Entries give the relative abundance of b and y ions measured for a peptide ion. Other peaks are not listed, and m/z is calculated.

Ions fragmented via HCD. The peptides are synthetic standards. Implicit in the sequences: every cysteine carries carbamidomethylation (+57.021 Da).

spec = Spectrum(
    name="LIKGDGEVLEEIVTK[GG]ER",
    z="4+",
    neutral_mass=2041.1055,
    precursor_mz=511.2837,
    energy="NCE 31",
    Mz=[1183.620, 1117.585, 1054.578, 988.542, 925.535, 859.500, 812.451, 746.416, 713.383, 647.347, 615.838, 592.314, 584.340, 559.296, 546.299, 527.793, 527.319, 505.939, 494.775, 463.271, 430.253, 406.729, 373.711, 357.195, 324.177, 304.162, 227.175, 175.119],
    rel=[11, 5, 5, 14, 6, 15, 30, 64, 39, 100, 6, 9, 7, 7, 25, 6, 2, 2, 3, 2, 2, 4, 8, 5, 12, 14, 6, 6],
    ann=["b(11)", "y(8)", "b(10)", "y(7)", "b(9)", "y(6)", "b(8)", "y(5)", "b(7)", "y(4)", "y(9)++", "b(11)++", "b(6)", "y(8)++", "y(3)", "b(10)++", "b(5)", "y(12)+++", "y(7)++", "b(9)++", "y(6)++", "b(8)++", "y(5)++", "b(7)++", "y(4)++", "y(2)", "b(2)", "y(1)"]
)

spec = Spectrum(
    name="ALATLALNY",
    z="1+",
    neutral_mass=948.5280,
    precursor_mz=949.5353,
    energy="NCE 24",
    Mz=[768.461, 765.414, 694.377, 654.419, 593.329, 541.334, 480.245, 470.297, 409.208, 357.213, 296.124, 256.166],
    rel=[35, 6, 11, 82, 12, 100, 10, 36, 4, 13, 6, 2],
    ann=["b(8)", "y(7)", "y(6)", "b(7)", "y(5)", "b(6)", "y(4)", "b(5)", "y(3)", "b(4)", "y(2)", "b(3)"]
)

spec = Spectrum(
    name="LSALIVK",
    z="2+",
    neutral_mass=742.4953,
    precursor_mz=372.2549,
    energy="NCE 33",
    Mz=[630.419, 543.386, 472.349, 385.245, 359.265, 315.713, 272.160, 246.181, 201.123, 147.113],
    rel=[77, 27, 14, 43, 24, 2, 100, 66, 15, 44],
    ann=["y(6)", "y(5)", "y(4)", "b(4)", "y(3)", "y(6)++", "b(3)", "y(2)", "b(2)", "y(1)"]
)

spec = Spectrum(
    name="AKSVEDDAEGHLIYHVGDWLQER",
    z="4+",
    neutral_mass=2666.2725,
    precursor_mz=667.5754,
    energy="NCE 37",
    Mz=[1528.791, 1415.707, 1365.664, 1302.623, 1252.580, 1141.527, 1139.559, 1077.006, 1019.492, 1002.500, 961.979, 945.416, 926.460, 903.432, 861.939, 846.410, 833.428, 823.387, 816.373, 764.899, 761.354, 745.336, 731.383, 708.357, 683.336, 651.815, 630.309, 626.794, 574.962, 555.955, 545.304, 515.282, 501.754, 432.220, 386.240, 373.172, 304.162, 287.171, 200.139, 175.119],
    rel=[7, 14, 1, 23, 2, 12, 22, 6, 5, 41, 6, 2, 4, 100, 10, 14, 7, 2, 2, 8, 3, 4, 74, 6, 7, 7, 2, 15, 1, 2, 23, 2, 1, 18, 2, 1, 6, 9, 44, 26],
    ann=["y(12)", "y(11)", "b(13)", "y(10)", "b(12)", "y(19)++", "y(9)", "y(18)++", "y(17)++", "y(8)", "y(16)++", "b(9)", "y(15)++", "y(7)", "y(14)++", "y(6)", "y(13)++", "y(21)+++", "b(8)", "y(12)++", "y(19)+++", "b(7)", "y(5)", "y(11)++", "b(13)++", "y(10)++", "b(6)", "b(12)++", "y(14)+++", "y(13)+++", "y(4)", "b(5)", "y(8)++", "y(3)", "b(4)", "b(7)++", "y(2)", "b(3)", "b(2)", "y(1)"]
)

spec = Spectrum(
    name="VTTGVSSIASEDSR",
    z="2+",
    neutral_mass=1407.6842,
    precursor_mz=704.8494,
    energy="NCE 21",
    Mz=[1208.575, 1107.528, 1050.506, 951.438, 864.406, 816.446, 777.374, 745.409, 664.290, 655.315, 632.325, 604.791, 593.253, 545.293, 506.221, 458.261, 377.178, 359.193, 262.151, 201.123],
    rel=[21, 17, 10, 100, 31, 10, 24, 10, 72, 17, 7, 59, 41, 10, 10, 41, 7, 17, 10, 14],
    ann=["y(12)", "y(11)", "y(10)", "y(9)", "y(8)", "b(9)", "y(7)", "b(8)", "y(6)", "y(13)++", "b(7)", "y(12)++", "y(5)", "b(6)", "y(4)", "b(5)", "y(3)", "b(4)", "y(2)", "b(2)"]
)

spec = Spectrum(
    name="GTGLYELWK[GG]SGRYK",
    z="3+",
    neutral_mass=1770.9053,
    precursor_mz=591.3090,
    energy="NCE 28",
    Mz=[1280.675, 1151.632, 1038.548, 852.469, 807.425, 778.915, 722.373, 640.841, 610.331, 576.320, 523.299, 519.778, 426.738, 329.182, 310.176, 216.098, 159.076, 147.113],
    rel=[1, 4, 9, 11, 100, 17, 88, 29, 16, 21, 5, 11, 4, 3, 2, 3, 13, 2],
    ann=["y(9)", "y(8)", "y(7)", "y(6)", "y(12)++", "y(11)++", "y(10)++", "y(9)++", "y(5)", "y(8)++", "y(4)", "y(7)++", "y(6)++", "b(4)", "y(2)", "b(3)", "b(2)", "y(1)"]
)

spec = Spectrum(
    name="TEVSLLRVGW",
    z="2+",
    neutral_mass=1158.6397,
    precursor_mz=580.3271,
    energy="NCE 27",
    Mz=[1058.599, 955.557, 929.557, 898.536, 830.488, 799.467, 743.456, 643.366, 630.372, 530.282, 517.288, 465.282, 417.198, 400.237, 372.232, 361.187, 330.166, 262.119, 231.098, 205.097],
    rel=[2, 8, 86, 8, 99, 10, 23, 1, 39, 3, 19, 8, 6, 1, 1, 4, 19, 10, 100, 19],
    ann=["y(9)", "b(9)", "y(8)", "b(8)", "y(7)", "b(7)", "y(6)", "b(6)", "y(5)", "b(5)", "y(4)", "y(8)++", "b(4)", "b(7)++", "y(6)++", "y(3)", "b(3)", "y(2)", "b(2)", "y(1)"]
)

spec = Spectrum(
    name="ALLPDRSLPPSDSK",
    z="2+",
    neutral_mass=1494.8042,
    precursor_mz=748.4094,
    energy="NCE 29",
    Mz=[1262.674, 1198.606, 963.562, 866.509, 712.891, 656.349, 630.309, 599.807, 533.257, 493.767, 349.172, 234.145, 185.128, 147.113],
    rel=[73, 59, 9, 92, 5, 39, 100, 68, 27, 5, 15, 75, 35, 25],
    ann=["b(12)", "y(11)", "b(9)", "b(8)", "y(13)++", "y(12)++", "y(6)", "y(11)++", "y(5)", "y(9)++", "y(3)", "y(2)", "b(2)", "y(1)"]
)

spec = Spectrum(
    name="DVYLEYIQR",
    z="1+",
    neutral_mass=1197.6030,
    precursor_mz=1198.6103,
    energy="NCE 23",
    Mz=[1083.583, 896.440, 783.356, 708.367, 620.293, 579.325, 491.250, 416.262, 303.178, 175.119],
    rel=[100, 23, 32, 5, 16, 54, 4, 4, 5, 23],
    ann=["y(8)", "b(7)", "b(6)", "y(5)", "b(5)", "y(4)", "b(4)", "y(3)", "y(2)", "y(1)"]
)

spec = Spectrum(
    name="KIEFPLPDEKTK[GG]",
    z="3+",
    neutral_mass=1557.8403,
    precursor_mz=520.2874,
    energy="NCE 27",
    Mz=[944.505, 940.514, 831.421, 734.368, 728.434, 619.341, 615.350, 594.817, 518.297, 490.298, 416.214, 371.229, 362.203, 308.179, 261.156, 242.186],
    rel=[1, 2, 100, 20, 40, 16, 33, 2, 93, 7, 89, 3, 5, 19, 8, 1],
    ann=["y(7)", "b(8)", "y(6)", "y(5)", "b(6)", "y(4)", "b(5)", "y(9)++", "b(4)", "y(3)", "y(6)++", "b(3)", "y(2)", "b(5)++", "y(1)", "b(2)"]
)

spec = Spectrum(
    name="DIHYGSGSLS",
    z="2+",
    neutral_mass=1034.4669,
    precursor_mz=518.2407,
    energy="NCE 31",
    Mz=[930.432, 817.348, 730.315, 673.294, 586.262, 529.241, 409.177, 366.177, 365.661, 363.187, 337.151, 229.118, 219.134, 110.071, 106.050],
    rel=[12, 100, 22, 12, 15, 28, 12, 56, 2, 2, 1, 50, 27, 12, 83],
    ann=["b(9)", "b(8)", "b(7)", "b(6)", "b(5)", "b(4)", "b(8)++", "b(3)", "b(7)++", "y(4)", "b(6)++", "b(2)", "y(2)", "imm. H", "y(1)"]
)